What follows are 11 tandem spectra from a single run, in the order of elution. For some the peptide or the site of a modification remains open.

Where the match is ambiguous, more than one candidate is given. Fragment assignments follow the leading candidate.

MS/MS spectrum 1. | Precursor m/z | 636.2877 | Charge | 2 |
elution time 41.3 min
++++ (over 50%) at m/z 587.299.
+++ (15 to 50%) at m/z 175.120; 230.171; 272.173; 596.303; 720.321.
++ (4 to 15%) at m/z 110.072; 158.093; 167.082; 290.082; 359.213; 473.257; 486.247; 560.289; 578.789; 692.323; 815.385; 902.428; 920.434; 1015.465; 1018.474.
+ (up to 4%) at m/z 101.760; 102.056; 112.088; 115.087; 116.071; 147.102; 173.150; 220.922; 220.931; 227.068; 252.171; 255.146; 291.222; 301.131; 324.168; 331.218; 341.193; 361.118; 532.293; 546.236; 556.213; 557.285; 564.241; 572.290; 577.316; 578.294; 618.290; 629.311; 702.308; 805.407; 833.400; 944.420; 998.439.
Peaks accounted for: y1 (175.120); y2 (272.173); b1 (359.213); b2 (473.257); b3 (560.289); b4 (720.321); b5 (833.400); y1-NH3 (158.093); y2-NH3 (255.146); y3-H3PO4 (341.193); b4-H2O (702.308); b6-H3PO4 (902.428); a1 (331.218); a3 (532.293); a4 (692.323); a5 (805.407); precursor-H3PO4^2+ (587.299); Imm-E (102.056); Imm-R-NH3 (112.088); tag ion (230.171)
Peptide: (+229.16)-ENSC(+57.02)LS(+79.97)PR (confidence 99%)
Modified residues: a TMT 6/10/11-plex tag on the N-terminus, carbamidomethylation on C4 and phosphorylation on S6
Elemental formula: C45[13C]4H84N14[15N]O20PS
Calculated mass: 1270.5580 Da
Matched intensity: 65%
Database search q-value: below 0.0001

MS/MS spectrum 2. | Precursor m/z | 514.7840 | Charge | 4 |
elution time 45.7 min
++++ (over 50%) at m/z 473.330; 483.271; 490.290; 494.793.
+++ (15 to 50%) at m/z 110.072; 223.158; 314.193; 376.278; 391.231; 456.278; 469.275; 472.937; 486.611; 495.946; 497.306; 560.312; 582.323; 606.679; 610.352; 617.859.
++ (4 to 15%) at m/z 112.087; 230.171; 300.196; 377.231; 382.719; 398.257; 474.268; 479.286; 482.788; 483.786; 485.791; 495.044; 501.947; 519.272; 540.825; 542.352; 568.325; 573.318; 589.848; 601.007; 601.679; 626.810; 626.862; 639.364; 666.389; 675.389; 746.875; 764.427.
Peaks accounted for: y1 (376.278); y2 (473.330); b4^2+ (314.193); b6^2+ (391.231); b8^2+ (483.271); b10^2+ (582.323); b12^3+ (472.937); y5-H3PO4^2+ (398.257); y7-H3PO4^2+ (497.306); y8-H3PO4^2+ (540.825); y10-H3PO4^2+ (617.859); y11-H3PO4^2+ (666.389); b2-NH3 (456.278); b4-NH3 (610.352); b6-NH3 (764.427); b6-NH3^2+ (382.719); b8-H2O^2+ (474.268); b10-H2O^2+ (573.318); precursor-H3PO4^4+ (490.290); Imm-R-NH3 (112.087); tag ion (230.171)
Peptide: (+229.16)-RSPGPGPSPTPRS(+79.97)PK(+229.16) (confidence 90%); else (+229.16)-RSPGPGPSPT(+79.97)PRSPK(+229.16) (confidence 5%)
Modified residues: a TMT 6/10/11-plex tag on the N-terminus, phosphorylation on S13 and a TMT 6/10/11-plex tag on K15
Elemental formula: C81[13C]8H149N24[15N]2O27P
Calculated mass: 2055.1032 Da
Matched intensity: 56%
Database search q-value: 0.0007

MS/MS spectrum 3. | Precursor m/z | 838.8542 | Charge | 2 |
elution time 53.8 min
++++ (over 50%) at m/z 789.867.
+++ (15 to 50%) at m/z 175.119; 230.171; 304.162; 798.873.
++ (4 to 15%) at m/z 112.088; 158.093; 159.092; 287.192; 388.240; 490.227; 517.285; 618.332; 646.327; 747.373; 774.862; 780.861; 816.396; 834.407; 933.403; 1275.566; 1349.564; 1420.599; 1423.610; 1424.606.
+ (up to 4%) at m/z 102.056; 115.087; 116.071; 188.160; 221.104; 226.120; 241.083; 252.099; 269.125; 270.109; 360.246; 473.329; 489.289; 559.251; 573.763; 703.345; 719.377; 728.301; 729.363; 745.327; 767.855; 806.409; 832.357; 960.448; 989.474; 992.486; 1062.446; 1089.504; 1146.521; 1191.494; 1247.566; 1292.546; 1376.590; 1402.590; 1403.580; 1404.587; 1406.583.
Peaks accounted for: y1 (175.119); y2 (304.162); y4 (490.227); b1 (287.192); b2 (388.240); b3 (517.285); b4 (646.327); b5 (747.373); b6 (834.407); y1-NH3 (158.093); y5-H3PO4 (559.251); y6-H3PO4 (745.327); y7-H3PO4 (832.357); y8-H3PO4 (933.403); y9-H3PO4 (1062.446); y10-H3PO4 (1191.494); y11-H3PO4 (1292.546); b5-H2O (729.363); b6-H2O (816.396); b8-H3PO4 (1089.504); b9-H3PO4 (1146.521); b10-H3PO4 (1275.566); a2 (360.246); a3 (489.289); a4 (618.332); a5 (719.377); a6 (806.409); precursor-H3PO4^2+ (789.867); Imm-E (102.056); Imm-R-NH3 (112.088); Imm-W (159.092); tag ion (230.171)
Peptide: (+229.16)-GTEETSWS(+79.97)GEER (confidence 99%)
Modified residues: a TMT 6/10/11-plex tag on the N-terminus and phosphorylation on S8
Elemental formula: C63[13C]4H103N17[15N]O30P
Calculated mass: 1675.6930 Da
Matched intensity: 70%
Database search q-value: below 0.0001

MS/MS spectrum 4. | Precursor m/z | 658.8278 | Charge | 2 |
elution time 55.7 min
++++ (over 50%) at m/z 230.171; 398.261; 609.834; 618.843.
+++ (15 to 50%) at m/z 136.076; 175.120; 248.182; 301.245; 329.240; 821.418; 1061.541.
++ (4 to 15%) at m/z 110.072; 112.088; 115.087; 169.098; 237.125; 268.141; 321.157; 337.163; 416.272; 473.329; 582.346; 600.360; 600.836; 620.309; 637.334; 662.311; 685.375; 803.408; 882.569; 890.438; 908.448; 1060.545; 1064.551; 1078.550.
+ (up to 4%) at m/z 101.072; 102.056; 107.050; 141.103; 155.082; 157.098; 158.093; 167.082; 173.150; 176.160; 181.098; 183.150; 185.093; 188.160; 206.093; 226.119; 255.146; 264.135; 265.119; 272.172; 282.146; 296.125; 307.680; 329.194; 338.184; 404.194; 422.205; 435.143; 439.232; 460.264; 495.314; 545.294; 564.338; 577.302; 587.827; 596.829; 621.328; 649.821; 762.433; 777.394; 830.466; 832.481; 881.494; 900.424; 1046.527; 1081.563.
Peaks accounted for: y1 (175.120); y2 (338.184); y3 (439.232); y5 (637.334); y7 (821.418); b1 (329.240); y1-NH3 (158.093); y2-NH3 (321.157); y3-NH3 (422.205); y5-NH3 (620.309); y7-H2O (803.408); y8-H3PO4 (890.438); b2-H3PO4 (398.261); b3-H3PO4 (495.314); b4-H3PO4 (582.346); b4-H2O (662.311); b7-H3PO4 (881.494); a1 (301.245); precursor-H2O^2+ (649.821); internal PS-CO (157.098); internal PS-H2O (167.082); internal PS (185.093); internal TY-CO (237.125); internal PSP-H2O (264.135); internal TY (265.119); internal PSP (282.146); Imm-R-NH3 (112.088); Imm-Y (136.076); tag ion (230.171)
Peptide: (+229.16)-VS(+79.97)PSPTTYR (confidence 98%)
Modified residues: a TMT 6/10/11-plex tag on the N-terminus and phosphorylation on S2
Elemental formula: C52[13C]4H91N13[15N]O20P
Calculated mass: 1315.6376 Da
Matched intensity: 47%
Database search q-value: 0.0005

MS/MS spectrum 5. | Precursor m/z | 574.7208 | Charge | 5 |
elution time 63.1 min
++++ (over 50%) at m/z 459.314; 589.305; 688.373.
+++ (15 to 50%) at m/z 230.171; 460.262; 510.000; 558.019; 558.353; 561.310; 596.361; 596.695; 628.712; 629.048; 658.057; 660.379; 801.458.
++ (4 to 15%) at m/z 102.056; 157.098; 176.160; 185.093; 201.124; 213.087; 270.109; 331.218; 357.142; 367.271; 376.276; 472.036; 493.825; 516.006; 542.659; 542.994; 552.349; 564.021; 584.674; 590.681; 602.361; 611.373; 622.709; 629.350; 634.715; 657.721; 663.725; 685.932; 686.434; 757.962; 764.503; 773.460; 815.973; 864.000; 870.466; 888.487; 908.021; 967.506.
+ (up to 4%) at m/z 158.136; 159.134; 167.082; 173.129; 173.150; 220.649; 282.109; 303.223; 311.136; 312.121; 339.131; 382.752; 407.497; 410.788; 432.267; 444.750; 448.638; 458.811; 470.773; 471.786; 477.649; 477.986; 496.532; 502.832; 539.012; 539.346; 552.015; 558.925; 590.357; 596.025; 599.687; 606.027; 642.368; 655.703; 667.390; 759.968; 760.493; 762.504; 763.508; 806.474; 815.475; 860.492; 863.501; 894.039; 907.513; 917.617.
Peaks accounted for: y1 (376.276); y2^2+ (367.271); y3^2+ (410.788); y4 (917.617); y4^2+ (459.314); y8^3+ (542.659); y10^3+ (590.681); b1 (331.218); b2 (460.262); b3 (589.305); b4 (688.373); b5 (801.458); b6 (888.487); y5-H3PO4^2+ (493.825); y8-H3PO4^2+ (764.503); y11-H3PO4^2+ (894.039); a1 (303.223); a2 (432.267); a3 (561.310); a4 (660.379); a5 (773.460); a6 (860.492); internal SP-CO (157.098); internal SP-H2O (167.082); internal LS-CO (173.129); internal SP (185.093); internal LS (201.124); internal PD (213.087); internal PDG (270.109); internal SPDG (357.142); Imm-E (102.056); tag ion (230.171); y8^3+ 13C (542.994)
Peptide: (+229.16)-TEEVLSPDGSPSK(+229.16)S(+79.97)PSK(+229.16)K(+229.16) (confidence 75%); else (+229.16)-TEEVLSPDGS(+79.97)PSK(+229.16)SPSK(+229.16)K(+229.16) (confidence 15%); else (+229.16)-TEEVLSPDGSPS(+79.97)K(+229.16)SPSK(+229.16)K(+229.16) (confidence 10%)

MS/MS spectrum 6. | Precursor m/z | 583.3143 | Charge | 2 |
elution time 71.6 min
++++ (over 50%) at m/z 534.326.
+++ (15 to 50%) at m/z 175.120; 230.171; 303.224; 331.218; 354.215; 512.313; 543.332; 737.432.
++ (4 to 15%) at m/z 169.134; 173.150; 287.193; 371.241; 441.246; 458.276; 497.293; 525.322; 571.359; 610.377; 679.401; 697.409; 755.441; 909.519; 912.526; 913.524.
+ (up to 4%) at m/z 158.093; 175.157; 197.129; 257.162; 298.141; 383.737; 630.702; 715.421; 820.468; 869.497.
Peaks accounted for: y1 (175.120); y3 (371.241); y4 (458.276); y5 (571.359); b1 (331.218); y1-NH3 (158.093); y2-NH3 (257.162); y3-NH3 (354.215); y4-NH3 (441.246); y7-H3PO4 (737.432); b3-H3PO4 (497.293); b4-H3PO4 (610.377); b5-H3PO4 (697.409); a1 (303.224); precursor-H3PO4^2+ (534.326); internal PV-CO (169.134); internal PV (197.129); tag ion (230.171)
Peptide: (+229.16)-TPS(+79.97)ISPVR (confidence 80%); else (+229.16)-T(+79.97)PSISPVR (confidence 20%)

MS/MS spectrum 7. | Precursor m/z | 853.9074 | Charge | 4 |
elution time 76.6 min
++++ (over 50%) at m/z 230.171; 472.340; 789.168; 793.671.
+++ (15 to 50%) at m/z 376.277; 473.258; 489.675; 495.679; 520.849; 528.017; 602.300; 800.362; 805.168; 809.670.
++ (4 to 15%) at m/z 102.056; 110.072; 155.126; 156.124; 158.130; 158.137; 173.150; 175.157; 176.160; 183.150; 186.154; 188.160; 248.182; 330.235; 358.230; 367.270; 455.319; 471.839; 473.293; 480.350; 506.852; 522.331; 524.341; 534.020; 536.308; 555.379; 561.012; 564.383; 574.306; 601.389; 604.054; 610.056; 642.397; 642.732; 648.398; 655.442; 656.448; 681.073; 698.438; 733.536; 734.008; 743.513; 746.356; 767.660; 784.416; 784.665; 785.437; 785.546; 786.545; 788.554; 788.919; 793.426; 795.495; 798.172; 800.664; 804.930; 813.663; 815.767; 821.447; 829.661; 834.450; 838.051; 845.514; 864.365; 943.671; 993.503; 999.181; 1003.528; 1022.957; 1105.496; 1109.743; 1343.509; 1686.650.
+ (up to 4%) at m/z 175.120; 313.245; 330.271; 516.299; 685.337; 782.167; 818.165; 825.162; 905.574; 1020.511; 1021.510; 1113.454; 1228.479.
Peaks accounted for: y1 (376.277); y2 (733.536); y2^2+ (367.270); y4 (943.671); y4^2+ (472.340); y7^3+ (522.331); b1 (358.230); b2 (473.258); b3 (602.300); b5 (864.365); y5-H3PO4^2+ (506.852); y6-H3PO4 (1109.743); y6-H3PO4^2+ (555.379); y7-H3PO4^2+ (734.008); y10-H3PO4^2+ (905.574); b4-CH4SO (685.337); b5-CH4SO (800.362); a1 (330.235); a3 (574.306); Imm-E (102.056); tag ion (230.171)
Peptide: (+229.16)-QDEM(+15.99)DES(+79.97)DDDLDDK(+229.16)PS(+79.97)PIK(+229.16)K(+229.16) (confidence 99%)
Modified residues: a TMT 6/10/11-plex tag on the N-terminus, oxidation on M4, phosphorylation on S7, a TMT 6/10/11-plex tag on K14, phosphorylation on S16, a TMT 6/10/11-plex tag on K19 and a TMT 6/10/11-plex tag on K20
Elemental formula: C126[13C]16H232N28[15N]4O57P2S
Calculated mass: 3411.5853 Da
Matched intensity: 33%
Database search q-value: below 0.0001

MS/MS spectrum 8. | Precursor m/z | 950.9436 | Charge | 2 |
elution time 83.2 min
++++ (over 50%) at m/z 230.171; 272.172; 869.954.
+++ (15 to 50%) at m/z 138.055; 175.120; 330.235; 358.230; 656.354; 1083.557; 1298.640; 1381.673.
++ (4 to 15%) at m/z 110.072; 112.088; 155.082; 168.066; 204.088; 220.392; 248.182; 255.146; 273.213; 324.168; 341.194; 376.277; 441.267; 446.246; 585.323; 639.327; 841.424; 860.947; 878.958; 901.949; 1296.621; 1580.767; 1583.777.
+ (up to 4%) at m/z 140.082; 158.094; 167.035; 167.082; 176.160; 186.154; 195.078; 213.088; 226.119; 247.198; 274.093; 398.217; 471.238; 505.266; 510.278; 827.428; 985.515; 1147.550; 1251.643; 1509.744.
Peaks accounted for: y1 (175.120); y2 (272.172); b1 (358.230); b2 (505.266); b8 (1147.550); y1-NH3 (158.094); y2-NH3 (255.146); y3-H3PO4 (341.194); y6-H3PO4 (656.354); y9-H3PO4 (985.515); y12-H3PO4 (1298.640); b2-CH4SO (441.267); b6-CH4SO (841.424); b8-CH4SO (1083.557); b10-CH4SO (1251.643); a1 (330.235); precursor-H3PO4^2+ (901.949); Imm-R-NH3 (112.088); tag ion (230.171)
Peptide: (+229.16)-QM(+15.99)PSESLEPAFS(+79.97)PR (confidence 99%)
Modified residues: a TMT 6/10/11-plex tag on the N-terminus, oxidation on M2 and phosphorylation on S12
Elemental formula: C76[13C]4H127N19[15N]O29PS
Calculated mass: 1899.8641 Da
Matched intensity: 53%
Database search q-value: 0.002

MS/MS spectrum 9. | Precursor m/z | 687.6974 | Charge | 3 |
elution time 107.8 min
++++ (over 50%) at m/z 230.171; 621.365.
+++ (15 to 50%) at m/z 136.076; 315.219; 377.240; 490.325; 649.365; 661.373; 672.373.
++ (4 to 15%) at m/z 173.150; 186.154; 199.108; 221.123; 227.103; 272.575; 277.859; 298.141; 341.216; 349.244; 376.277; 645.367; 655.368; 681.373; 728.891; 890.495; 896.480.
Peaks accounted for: y1 (376.277); y3^2+ (315.219); b1 (377.240); b2 (490.325); b3 (621.365); a1 (349.244); internal PE-CO (199.108); internal PE (227.103); internal PEA (298.141); Imm-Y (136.076); tag ion (230.171)
Peptide: (+229.16)-FLMPEAYPSS(+79.97)PRK(+229.16) (confidence 75%); else (+229.16)-FLMPEAYPS(+79.97)SPRK(+229.16) (confidence 5%); else (+229.16)-FLMPEAY(+79.97)PSSPRK(+229.16) (confidence 5%)

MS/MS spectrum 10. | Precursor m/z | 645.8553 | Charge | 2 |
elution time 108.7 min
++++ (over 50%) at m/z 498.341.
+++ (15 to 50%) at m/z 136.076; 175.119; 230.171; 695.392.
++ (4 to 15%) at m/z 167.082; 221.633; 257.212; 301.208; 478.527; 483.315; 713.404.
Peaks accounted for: y1 (175.119); y4 (498.341); b1 (301.208); b3-H3PO4 (483.315); b5-H3PO4 (695.392); tag ion (230.171)
Peptide: (+229.16)-ALS(+79.97)PDPLLR (confidence 99%)
Modified residues: a TMT 6/10/11-plex tag on the N-terminus and phosphorylation on S3
Elemental formula: C52[13C]4H97N13[15N]O18P
Calculated mass: 1289.6947 Da
Matched intensity: 70%
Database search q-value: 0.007

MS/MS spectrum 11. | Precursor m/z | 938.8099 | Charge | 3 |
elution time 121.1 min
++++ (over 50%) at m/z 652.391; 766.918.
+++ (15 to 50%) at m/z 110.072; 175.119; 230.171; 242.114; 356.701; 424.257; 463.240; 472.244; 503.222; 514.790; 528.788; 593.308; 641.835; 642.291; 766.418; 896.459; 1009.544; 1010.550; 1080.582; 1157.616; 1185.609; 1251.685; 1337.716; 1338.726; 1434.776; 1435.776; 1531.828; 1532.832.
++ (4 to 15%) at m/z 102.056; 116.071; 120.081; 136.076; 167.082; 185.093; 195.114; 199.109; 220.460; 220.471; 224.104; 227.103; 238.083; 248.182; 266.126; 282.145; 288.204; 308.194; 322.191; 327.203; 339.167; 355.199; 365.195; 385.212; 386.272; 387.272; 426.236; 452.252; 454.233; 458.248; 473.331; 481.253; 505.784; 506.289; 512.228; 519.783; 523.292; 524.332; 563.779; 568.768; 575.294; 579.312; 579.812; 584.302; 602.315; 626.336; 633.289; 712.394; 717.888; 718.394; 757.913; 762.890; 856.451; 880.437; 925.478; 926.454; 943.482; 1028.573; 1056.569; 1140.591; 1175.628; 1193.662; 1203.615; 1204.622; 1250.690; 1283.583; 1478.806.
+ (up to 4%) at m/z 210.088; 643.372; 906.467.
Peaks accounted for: y1 (175.119); y2 (288.204); y3 (387.272); y4 (524.332); y6 (652.391); y8 (896.459); y9 (1009.544); y10 (1080.582); y11 (1193.662); y12 (1250.690); y13 (1337.716); y14 (1434.776); y14^2+ (717.888); y15 (1531.828); y15^2+ (766.418); b1 (386.272); b3 (643.372); b3^2+ (322.191); b9 (1283.583); b9^2+ (642.291); b4-H3PO4 (712.394); b4-H3PO4^2+ (356.701); b5-H3PO4^2+ (385.212); b6-H3PO4 (856.451); b7-H3PO4 (943.482); b7-H3PO4^2+ (472.244); b7-H2O^2+ (512.228); b8-H3PO4 (1056.569); b8-H3PO4^2+ (528.788); b8-H2O^2+ (568.768); b9-H3PO4 (1185.609); b9-H3PO4^2+ (593.308); b9-H2O^2+ (633.289); b10-H3PO4^2+ (641.835); internal PS-H2O (167.082); internal PS (185.093); internal PP (195.114); internal EP-CO (199.109); internal PSG-H2O (224.104); internal EP (227.103); internal PSG (242.114); internal GAH (266.126); internal PPS (282.145); internal PPSG (339.167); internal PSGL (355.199); internal GAHV (365.195); internal PSGLA (426.236); internal PPSGL (452.252); internal PPSGLA (523.292); Imm-E (102.056); Imm-H (110.072); tag ion (230.171); y15^2+ 13C (766.918); y9 13C (1010.550); y12 13C (1251.685); y13 13C (1338.726); y14 13C (1435.776)
Peptide: (+229.16)-RQES(+79.97)GSSLEPPSGLALEDGAHVLR (confidence 98%)
Modified residues: a TMT 6/10/11-plex tag on the N-terminus and phosphorylation on S4
Elemental formula: C113[13C]4H194N34[15N]O43P
Calculated mass: 2813.3912 Da
Matched intensity: 70%
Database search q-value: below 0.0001

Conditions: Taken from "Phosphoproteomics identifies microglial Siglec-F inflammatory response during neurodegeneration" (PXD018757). Species of origin: Mus musculus. Digest: trypsin. Fragmentation = HCD.